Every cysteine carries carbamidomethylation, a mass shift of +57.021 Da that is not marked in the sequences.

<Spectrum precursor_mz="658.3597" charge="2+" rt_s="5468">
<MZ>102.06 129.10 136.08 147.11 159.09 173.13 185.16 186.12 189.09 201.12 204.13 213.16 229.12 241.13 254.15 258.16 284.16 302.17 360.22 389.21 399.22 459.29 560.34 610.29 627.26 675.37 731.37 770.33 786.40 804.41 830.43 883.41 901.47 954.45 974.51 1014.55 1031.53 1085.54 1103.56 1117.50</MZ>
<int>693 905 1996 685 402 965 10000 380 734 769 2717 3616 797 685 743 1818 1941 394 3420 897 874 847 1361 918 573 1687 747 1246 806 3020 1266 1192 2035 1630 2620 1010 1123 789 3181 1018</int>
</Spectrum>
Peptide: LVEGIEDTVGVGK - 0.99
Mods: none; Chemical formula: C57H98N14O21; Matched intensity: 61%; Bond coverage: 10 of 12; Measured neutral mass: 1314.705 Da
Fragment matches: 147.11: y1, 204.13: y2, 360.22: y4, 459.29: y5, 560.34: y6, 675.37: y7, 804.41: y8, 974.51: y10, 1103.56: y11, 213.16: b2, 399.22: b4, 129.10: y1-H2O, 186.12: y2-H2O, 786.40: y8-H2O, 1085.54: y11-H2O, 185.16: a2, 229.12: int VE, 102.06: immonium E
Probably co-isolated: SLYALCSQYGR (2+, m/z 659.32): 201.12: b2, 610.29: y5, 770.33: y6, 883.41: y7, 954.45: y8

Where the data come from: Enzymatic digestion was performed using trypsin. Recorded on Q Exactive.